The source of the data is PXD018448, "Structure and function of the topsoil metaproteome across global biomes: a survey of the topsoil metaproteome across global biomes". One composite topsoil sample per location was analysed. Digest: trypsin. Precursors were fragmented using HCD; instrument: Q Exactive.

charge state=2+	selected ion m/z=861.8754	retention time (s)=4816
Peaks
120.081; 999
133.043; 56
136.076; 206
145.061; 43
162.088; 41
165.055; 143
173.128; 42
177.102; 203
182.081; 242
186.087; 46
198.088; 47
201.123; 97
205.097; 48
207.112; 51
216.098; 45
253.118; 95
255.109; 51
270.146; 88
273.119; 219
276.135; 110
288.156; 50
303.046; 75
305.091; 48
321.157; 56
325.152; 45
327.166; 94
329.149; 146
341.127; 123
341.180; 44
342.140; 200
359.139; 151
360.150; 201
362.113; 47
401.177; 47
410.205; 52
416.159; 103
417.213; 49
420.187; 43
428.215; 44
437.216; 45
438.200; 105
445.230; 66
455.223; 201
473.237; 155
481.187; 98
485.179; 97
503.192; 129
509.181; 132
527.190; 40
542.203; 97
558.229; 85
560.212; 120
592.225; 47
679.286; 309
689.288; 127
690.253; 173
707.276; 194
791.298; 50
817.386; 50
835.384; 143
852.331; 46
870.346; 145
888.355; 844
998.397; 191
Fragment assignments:
- 120.081: F immonium
- 133.043: C(cam) immonium
- 136.076: Y immonium
- 145.061: b2
- 173.128: int(SL-CO)
- 177.102: int(GF-CO)
- 182.081: y1
- 186.087: int(GQ)
- 198.088: int(QS-H2O)
- 201.123: int(SL)
- 205.097: int(GF)
- 216.098: int(QS)
- 255.109: b3-H2O
- 270.146: int(SLS-H2O)
- 273.119: b3
- 276.135: int(FQ)
- 288.156: int(SLS)
- 305.091: int(C(cam)GS)
- 327.166: int(QPT)
- 329.149: y2
- 341.127: int(PTC(cam)-H2O)
- 342.140: b4-H2O
- 359.139: int(PTC(cam))
- 360.150: b4
- 362.113: int(C(cam)GSG)
- 416.159: int(PTC(cam)G)
- 455.223: b5-H2O
- 473.237: b5
- 503.192: int(PTC(cam)GS)
- 560.212: int(PTC(cam)GSG)
- 690.253: y6
- 791.298: y7
- 817.386: b8-H2O
- 835.384: b8
- 870.346: y8-H2O
- 888.355: y8
- 998.397: y9-H2O
Suggested sequence: SGQSLSFQPTC(cam)GSGFY - 99%
Modified residues: carbamidomethylation on C11; Calculated monoisotopic mass: 1721.7355 Da; Precursor mass error: +0.4 ppm; Bonds covered: 9 of 15; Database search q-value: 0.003; Measured neutral mass: 1721.736 Da